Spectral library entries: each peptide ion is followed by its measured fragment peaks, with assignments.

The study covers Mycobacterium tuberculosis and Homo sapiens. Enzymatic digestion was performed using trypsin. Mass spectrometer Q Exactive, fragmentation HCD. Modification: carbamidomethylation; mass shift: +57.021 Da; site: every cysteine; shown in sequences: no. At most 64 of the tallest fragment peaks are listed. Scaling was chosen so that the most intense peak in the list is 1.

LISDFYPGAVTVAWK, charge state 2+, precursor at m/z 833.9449
{101.0711, 0.07}
{120.0807, 0.77} [imm(F)]
{125.5854, 0.06}
{129.1020, 0.16} [y1-H2O]
{130.0862, 0.10} [y1-NH3]
{136.0755, 0.35} [imm(Y)]
{143.1177, 0.09}
{147.1122, 0.14} [y1]
{155.0806, 0.11} [int PG]
{159.0915, 0.30} [imm(W)]
{173.1280, 0.09} [int IS-CO]
{175.1182, 0.06}
{199.1801, 1.00} [a2]
{201.1231, 0.15} [int IS]
{203.0658, 0.13} [int SD]
{204.1370, 0.05}
{226.1179, 0.25} [int PGA]
{227.1749, 0.36} [b2]
{249.1590, 0.06}
{272.1608, 0.08} [int AVT]
{283.1431, 0.12} [int FY-CO]
{297.1910, 0.18}
{304.1278, 0.06}
{311.1384, 0.11} [int FY]
{314.2061, 0.07} [b3]
{316.1494, 0.10} [int ISD]
{317.2209, 0.09}
{325.1861, 0.34} [int PGAV]
{329.2209, 0.08}
{332.1227, 0.06} [int SDF-H2O]
{333.1913, 0.14} [y2]
{345.2166, 0.06}
{350.1338, 0.54} [int SDF]
{404.2290, 0.18} [y3]
{408.2236, 0.33}
{411.2221, 0.07} [b4-H2O]
{418.1972, 0.07}
{424.2209, 0.07}
{426.1649, 0.06} [int DFY]
{426.2331, 0.14} [int PGAVT]
{429.2315, 0.09} [b4]
{435.2219, 0.09}
{463.2157, 0.16} [int ISDF]
{464.7628, 0.08} [y9^2+]
{485.2008, 0.08}
{502.3421, 0.05}
{503.2964, 0.13} [y4]
{507.2918, 0.16}
{513.1975, 0.14} [int SDFY]
{525.3032, 0.11} [int PGAVTV]
{547.2752, 0.06}
{566.3638, 0.05}
{578.3286, 0.13}
{596.3417, 0.24}
{598.2836, 0.07}
{604.3433, 0.20} [y5]
{626.2800, 0.07}
{703.4069, 0.06} [y6]
{782.4105, 0.07}
{831.4684, 0.08} [y8]
{928.5238, 0.87} [y9]
{1091.5914, 0.16} [y10]
{1440.6934, 0.09} [y13]
{1441.7134, 0.12}
Estimated probability: 99%

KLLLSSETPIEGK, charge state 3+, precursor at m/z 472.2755
{101.0710, 0.07}
{102.0551, 0.33} [imm(E)]
{110.0713, 0.32}
{115.0866, 0.09}
{120.0807, 0.40}
{129.1021, 1.00} [y1-H2O]
{130.0497, 0.08}
{130.0861, 0.17} [y1-NH3]
{133.0428, 0.16}
{136.0754, 0.72}
{141.1021, 0.07}
{142.1222, 0.09}
{143.1175, 0.12}
{147.1124, 0.24} [y1]
{153.1017, 0.09}
{158.0919, 0.07}
{162.0215, 0.11}
{171.1124, 0.16}
{175.1185, 0.27}
{179.0481, 0.47}
{183.1489, 0.52}
{185.1646, 0.07}
{186.1232, 0.11} [y2-H2O]
{187.1438, 0.17}
{197.1283, 0.09}
{197.1645, 0.19}
{199.0706, 0.11}
{199.1802, 0.26}
{201.1229, 0.10}
{204.1339, 0.46} [y2]
{211.1436, 0.33}
{215.1384, 0.16}
{217.0811, 0.08}
{227.1748, 0.20}
{243.1337, 0.08}
{249.1593, 0.22}
{250.0847, 0.15}
{261.1555, 0.07}
{272.1596, 0.40} [y5^2+]
{315.1655, 0.61} [y3-H2O]
{333.1760, 0.45} [y3]
{337.2590, 0.09} [b3-H2O]
{340.1861, 0.20} [int PIE]
{355.2695, 0.14} [b3]
{415.2165, 0.07}
{424.2900, 0.10}
{446.2603, 0.27} [y4]
{468.3542, 0.12} [b4]
{502.2977, 0.07}
{517.2806, 0.07}
{543.3125, 0.80} [y5]
{552.3607, 0.09}
{580.3569, 0.11}
{617.3235, 0.08}
{624.4075, 0.08} [b6-H2O]
{644.3607, 0.16} [y6]
{665.4446, 0.17}
{667.3395, 0.26}
{693.4387, 0.10}
{720.3290, 0.11}
{730.4096, 0.10}
{736.4804, 0.13}
{771.4592, 0.17} [b7]
{831.4605, 0.06}
Estimated probability: 99%

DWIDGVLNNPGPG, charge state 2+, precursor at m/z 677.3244
{101.0712, 0.03}
{110.0713, 0.03}
{120.0807, 0.13}
{127.0866, 0.05}
{129.1018, 0.07}
{130.0649, 0.08}
{132.0807, 0.10}
{136.0755, 0.07}
{143.0448, 0.11}
{143.1175, 0.03}
{147.1122, 0.02}
{155.0812, 0.13} [y2-H2O]
{159.0911, 0.13} [imm(W)]
{169.0759, 0.03}
{173.0917, 1.00} [y2]
{173.1274, 0.11}
{175.1178, 0.04}
{183.1123, 0.03}
{183.1489, 0.07}
{187.0862, 0.11}
{201.1229, 0.08} [int ID-CO]
{211.1434, 0.06}
{212.1021, 0.06} [y3-H2O]
{226.1545, 0.03}
{228.1341, 0.05} [int LN]
{229.0930, 0.03} [int NN]
{229.1178, 0.03} [int ID]
{230.1130, 0.25} [y3]
{256.1063, 0.04}
{269.1237, 0.02} [int NPG]
{272.1235, 0.07} [int DGV]
{272.1744, 0.03}
{274.1180, 0.49} [a2]
{284.1020, 0.15} [b2-H2O]
{286.1392, 0.03} [int IDG]
{298.1384, 0.03}
{302.1128, 0.48} [b2]
{325.1502, 0.04}
{327.1655, 0.69} [y4]
{339.2021, 0.05}
{342.1758, 0.05} [int LNN]
{356.1595, 0.07}
{357.2122, 0.04}
{385.2072, 0.03} [int IDGV]
{387.1510, 0.03}
{415.1976, 0.06} [b3]
{430.2721, 0.03}
{441.2073, 0.06} [y5]
{462.1973, 0.02}
{474.1590, 0.03}
{479.2269, 0.04}
{496.2478, 0.02}
{545.2303, 0.02}
{573.2292, 0.03}
{585.3709, 0.06}
{587.2452, 0.03} [b5]
{596.2654, 0.03}
{613.2890, 0.04}
{640.3057, 0.02}
{651.3050, 0.02} [y7-NH3]
{668.3210, 0.03} [parent-H2O^2+]
{686.3158, 0.05} [b6]
{813.4930, 0.04}
{926.5577, 0.03}
Estimated probability: 99%